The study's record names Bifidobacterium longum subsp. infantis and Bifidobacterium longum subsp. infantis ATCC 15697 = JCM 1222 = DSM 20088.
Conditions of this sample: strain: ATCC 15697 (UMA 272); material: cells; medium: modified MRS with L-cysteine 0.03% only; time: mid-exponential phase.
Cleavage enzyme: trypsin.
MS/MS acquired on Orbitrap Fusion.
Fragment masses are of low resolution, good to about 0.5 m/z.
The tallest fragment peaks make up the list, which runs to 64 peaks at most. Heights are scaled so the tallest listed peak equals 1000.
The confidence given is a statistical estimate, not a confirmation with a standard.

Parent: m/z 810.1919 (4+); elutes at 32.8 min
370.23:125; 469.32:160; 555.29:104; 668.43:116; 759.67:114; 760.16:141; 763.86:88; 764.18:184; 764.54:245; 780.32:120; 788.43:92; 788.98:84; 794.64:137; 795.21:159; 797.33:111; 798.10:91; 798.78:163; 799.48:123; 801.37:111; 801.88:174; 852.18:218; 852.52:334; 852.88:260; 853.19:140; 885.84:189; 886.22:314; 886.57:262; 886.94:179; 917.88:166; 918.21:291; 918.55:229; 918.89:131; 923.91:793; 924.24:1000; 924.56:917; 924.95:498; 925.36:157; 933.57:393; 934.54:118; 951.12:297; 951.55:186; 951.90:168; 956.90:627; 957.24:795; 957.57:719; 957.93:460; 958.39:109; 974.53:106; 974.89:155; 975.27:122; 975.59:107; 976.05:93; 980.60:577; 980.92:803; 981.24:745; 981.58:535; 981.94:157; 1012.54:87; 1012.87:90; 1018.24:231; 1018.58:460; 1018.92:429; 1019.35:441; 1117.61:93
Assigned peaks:
mz,ion
924.24,y16++
980.60,y17++ +I
886.22,y24+++
957.24,y26+++ +VN
1018.58,y28+++ +LA
370.23,b4
469.32,b5 +V
852.52,y23+++ or a9
Best match: GQLAVNTPVEIVGIRPTQTTTVTSIETFHK
Probability correct: 90%
Modifications: none; Elemental formula: C143H237N39O46; Calculated mass: 3236.7405 Da; Precursor error: -0.6 ppm; Matched intensity: 21%; Bond coverage: 6 of 29; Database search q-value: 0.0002; Source protein: Elongation factor Tu (tuf, B7GU46); Stretches of unproven order: G1-Q2, L3-A4, T7-G13, R15-K30